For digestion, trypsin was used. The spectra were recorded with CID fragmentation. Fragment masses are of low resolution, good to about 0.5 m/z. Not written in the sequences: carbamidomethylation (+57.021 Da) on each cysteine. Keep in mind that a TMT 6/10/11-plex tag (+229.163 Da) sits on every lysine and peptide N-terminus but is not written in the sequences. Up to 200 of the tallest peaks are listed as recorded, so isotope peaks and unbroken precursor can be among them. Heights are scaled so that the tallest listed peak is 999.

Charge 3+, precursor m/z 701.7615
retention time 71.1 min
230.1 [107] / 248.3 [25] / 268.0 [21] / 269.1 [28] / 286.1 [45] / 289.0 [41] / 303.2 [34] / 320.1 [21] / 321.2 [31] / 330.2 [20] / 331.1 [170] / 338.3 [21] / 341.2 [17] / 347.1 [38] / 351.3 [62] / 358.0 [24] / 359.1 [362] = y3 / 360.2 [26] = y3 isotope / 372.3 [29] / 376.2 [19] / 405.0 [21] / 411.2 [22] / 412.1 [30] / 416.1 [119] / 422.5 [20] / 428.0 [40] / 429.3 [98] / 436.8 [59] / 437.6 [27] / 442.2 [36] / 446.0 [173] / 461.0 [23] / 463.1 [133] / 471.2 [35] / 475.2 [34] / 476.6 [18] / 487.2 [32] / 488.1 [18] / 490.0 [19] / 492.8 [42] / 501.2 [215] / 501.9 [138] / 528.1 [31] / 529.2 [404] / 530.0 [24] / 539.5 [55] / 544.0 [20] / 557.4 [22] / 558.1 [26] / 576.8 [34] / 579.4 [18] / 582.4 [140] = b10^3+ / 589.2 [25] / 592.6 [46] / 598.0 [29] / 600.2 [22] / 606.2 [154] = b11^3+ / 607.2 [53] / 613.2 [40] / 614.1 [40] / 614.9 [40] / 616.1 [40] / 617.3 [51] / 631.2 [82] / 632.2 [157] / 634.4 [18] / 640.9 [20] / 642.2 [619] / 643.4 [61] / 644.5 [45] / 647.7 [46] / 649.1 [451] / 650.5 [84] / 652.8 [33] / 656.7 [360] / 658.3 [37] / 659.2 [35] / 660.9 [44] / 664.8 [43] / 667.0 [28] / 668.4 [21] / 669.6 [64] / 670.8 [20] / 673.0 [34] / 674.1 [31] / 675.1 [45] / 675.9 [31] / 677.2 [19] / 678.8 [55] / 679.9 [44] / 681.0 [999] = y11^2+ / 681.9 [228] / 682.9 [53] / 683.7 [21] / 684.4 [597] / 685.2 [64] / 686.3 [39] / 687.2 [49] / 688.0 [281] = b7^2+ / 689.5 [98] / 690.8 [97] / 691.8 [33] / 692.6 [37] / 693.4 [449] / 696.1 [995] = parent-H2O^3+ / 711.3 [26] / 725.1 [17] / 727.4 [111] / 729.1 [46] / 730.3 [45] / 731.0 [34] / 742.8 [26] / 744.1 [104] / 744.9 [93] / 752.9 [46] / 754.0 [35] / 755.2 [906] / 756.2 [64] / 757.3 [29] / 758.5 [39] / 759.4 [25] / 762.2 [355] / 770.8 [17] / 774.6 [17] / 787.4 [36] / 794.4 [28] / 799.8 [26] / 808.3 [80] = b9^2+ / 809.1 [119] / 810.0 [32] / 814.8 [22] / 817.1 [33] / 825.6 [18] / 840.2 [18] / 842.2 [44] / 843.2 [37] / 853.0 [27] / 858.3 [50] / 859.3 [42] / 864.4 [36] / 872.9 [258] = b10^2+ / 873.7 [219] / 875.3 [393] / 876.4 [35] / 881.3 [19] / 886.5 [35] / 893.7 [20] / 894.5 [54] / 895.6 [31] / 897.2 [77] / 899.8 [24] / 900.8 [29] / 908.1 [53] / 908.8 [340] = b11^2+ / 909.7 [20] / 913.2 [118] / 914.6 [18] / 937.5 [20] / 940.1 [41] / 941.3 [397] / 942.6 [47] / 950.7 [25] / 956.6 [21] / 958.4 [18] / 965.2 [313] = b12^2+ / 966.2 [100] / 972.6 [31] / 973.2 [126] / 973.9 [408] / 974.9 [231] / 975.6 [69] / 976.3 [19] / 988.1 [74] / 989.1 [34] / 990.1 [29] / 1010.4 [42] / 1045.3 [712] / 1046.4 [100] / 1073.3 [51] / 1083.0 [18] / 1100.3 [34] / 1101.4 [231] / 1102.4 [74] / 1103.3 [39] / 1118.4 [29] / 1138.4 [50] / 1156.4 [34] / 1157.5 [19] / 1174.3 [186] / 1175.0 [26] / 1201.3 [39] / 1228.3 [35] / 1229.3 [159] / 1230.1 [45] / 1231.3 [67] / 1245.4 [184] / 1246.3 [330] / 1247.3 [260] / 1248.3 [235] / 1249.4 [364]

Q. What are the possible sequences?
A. KREELFLLQEALR
Probability correct: 85%
Lower-ranked matches: EELFLLQEALRRK 5%
Different peptides fit this precursor.

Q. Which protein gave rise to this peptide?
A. Kinesin-like protein KIF21B (Kif21b, Q9QXL1), residues 947 to 959.

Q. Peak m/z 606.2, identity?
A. That's b11^3+ at m/z 606.2, in other words the first 11 residues (KREELFLLQEA), charge 3+.

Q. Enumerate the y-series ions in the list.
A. y3 and y11.

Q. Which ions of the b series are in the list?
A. b7, b9, b10, b11 and b12.